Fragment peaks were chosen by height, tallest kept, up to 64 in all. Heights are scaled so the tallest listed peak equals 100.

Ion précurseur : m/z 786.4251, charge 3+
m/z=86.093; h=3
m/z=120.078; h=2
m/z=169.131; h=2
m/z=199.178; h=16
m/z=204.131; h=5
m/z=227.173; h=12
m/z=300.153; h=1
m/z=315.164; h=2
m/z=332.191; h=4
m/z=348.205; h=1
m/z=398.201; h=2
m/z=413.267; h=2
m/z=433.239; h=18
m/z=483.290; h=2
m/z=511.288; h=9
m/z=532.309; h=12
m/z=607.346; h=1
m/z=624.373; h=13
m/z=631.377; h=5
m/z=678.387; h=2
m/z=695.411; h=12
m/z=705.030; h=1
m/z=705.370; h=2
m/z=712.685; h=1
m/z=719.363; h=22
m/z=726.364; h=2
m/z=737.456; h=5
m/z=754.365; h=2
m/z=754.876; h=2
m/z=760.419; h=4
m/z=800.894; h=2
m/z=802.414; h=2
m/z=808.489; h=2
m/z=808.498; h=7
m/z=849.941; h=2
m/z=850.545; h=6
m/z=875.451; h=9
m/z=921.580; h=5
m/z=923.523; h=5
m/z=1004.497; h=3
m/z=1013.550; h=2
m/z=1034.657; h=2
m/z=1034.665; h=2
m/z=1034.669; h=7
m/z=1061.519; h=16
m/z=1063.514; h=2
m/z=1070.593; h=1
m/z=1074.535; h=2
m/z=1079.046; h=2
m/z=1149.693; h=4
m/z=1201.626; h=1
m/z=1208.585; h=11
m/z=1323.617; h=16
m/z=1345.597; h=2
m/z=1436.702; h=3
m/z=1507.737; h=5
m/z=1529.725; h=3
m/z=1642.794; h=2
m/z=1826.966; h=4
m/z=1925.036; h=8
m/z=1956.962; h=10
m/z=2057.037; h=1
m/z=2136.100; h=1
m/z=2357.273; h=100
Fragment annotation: y2 +GK 204.131, y3 +Q 332.191, y4 +T 433.239, y5 +V 532.309, y6 +V 631.377, y7 +E 760.419, y8 +D 875.451, y9 +E 1004.497, y10 +G 1061.519, y11 +F 1208.585, y12 +D 1323.617, y13 +I 1436.702, y14 +A 1507.737, y14(2+) 754.365, b2 +LI 227.173, b6 624.373, b7 +L 737.456, b8 +I 850.545, b9 +A 921.580, b10 +I 1034.657, b11 +D 1149.693, b18 1925.036, y3-NH3 315.164, b6-NH3 607.346, b20-H2O 2136.100, a2 199.178, precursor 2357.273, internal PVSNL 511.288
Possible sequences: {"LIPVSNLIAIDFGEDEVVTQGK": "99%"}
PTMs: none
Theoretical neutral mass: 2356.2526 Da
Share of listed intensity explained: 72%
Cleavages seen: 16 of 21
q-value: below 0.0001
Protein: Uncharacterized protein (CPM_0395, A0A1N5T0J0)
Residues: 56-77
Species: Cuniculiplasma divulgatum
Residues whose order the peaks leave open: P3-N6, G21-K22

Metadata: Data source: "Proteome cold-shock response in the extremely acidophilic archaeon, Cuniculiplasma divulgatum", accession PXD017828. In terms of species, the sample is from Cuniculiplasma divulgatum. The study asks how the acidophilic archaeon Cuniculiplasma divulgatum responds to a short cold shock. Triplicate exponential cultures grown at 37 °C were split; one half was placed at 0 °C for 3 h while the other half stayed at 37 °C, and intracellular proteomes were compared by label-free quantification. Sample conditions: strain: S5 (JCM 30642T); material: cells; medium: modified DSMZ medium 88. The protease here was trypsin.